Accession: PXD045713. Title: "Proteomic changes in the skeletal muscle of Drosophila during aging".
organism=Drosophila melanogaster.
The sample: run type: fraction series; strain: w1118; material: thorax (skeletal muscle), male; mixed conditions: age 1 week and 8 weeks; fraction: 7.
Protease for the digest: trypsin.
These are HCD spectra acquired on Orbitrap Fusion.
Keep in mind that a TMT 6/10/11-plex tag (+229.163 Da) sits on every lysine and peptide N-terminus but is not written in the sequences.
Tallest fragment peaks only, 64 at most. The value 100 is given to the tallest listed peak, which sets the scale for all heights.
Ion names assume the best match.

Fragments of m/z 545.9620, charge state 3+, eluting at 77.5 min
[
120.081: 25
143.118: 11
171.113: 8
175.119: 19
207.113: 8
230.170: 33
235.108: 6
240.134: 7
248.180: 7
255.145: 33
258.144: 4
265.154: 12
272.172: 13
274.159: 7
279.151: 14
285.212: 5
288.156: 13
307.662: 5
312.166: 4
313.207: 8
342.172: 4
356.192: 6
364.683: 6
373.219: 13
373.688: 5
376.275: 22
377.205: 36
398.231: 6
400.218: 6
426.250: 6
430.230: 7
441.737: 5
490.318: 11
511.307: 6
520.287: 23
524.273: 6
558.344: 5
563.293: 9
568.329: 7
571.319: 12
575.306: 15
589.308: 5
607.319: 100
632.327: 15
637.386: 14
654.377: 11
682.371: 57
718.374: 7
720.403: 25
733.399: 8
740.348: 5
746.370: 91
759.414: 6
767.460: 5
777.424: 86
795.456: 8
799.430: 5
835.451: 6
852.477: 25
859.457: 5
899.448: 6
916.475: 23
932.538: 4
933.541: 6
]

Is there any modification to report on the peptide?
Yes, the peptide has oxidation on M1.

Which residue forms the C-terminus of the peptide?
Arginine, R.

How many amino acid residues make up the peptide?
It has 13 residues.

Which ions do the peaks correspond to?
{"y1 +R": 175.119, "y2 +P": 272.172, "y3 +T": 373.219, "y4 +F": 520.287, "y5 +S": 607.319, "y6 +I": 720.403, "y7 +G": 777.424, "b1 +M(ox)": 377.205, "b3 +PT": 575.306, "b4 +G": 632.327, "b5 +N": 746.370, "b6 +I": 859.457, "b7 +G": 916.475, "y2-NH3": 255.145, "y3-NH3": 356.192, "y5-H2O": 589.308, "y7-H2O": 759.414, "b3-CH4SO": 511.307, "b4-CH4SO": 568.329, "b5-CH4SO": 682.371, "b6-CH4SO": 795.456, "b7-CH4SO": 852.477, "b7-NH3": 899.448, "a5": 718.374, "IG-CO internal": 143.118, "IG internal": 171.113, "SF-CO internal": 207.113, "SF internal": 235.108, "GIS-H2O internal": 240.134, "GIS internal": 258.144, "immonium F": 120.081, "tag ion": 230.170}

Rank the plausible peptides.
1. M(ox)PTGNIGISFTPR: 0.99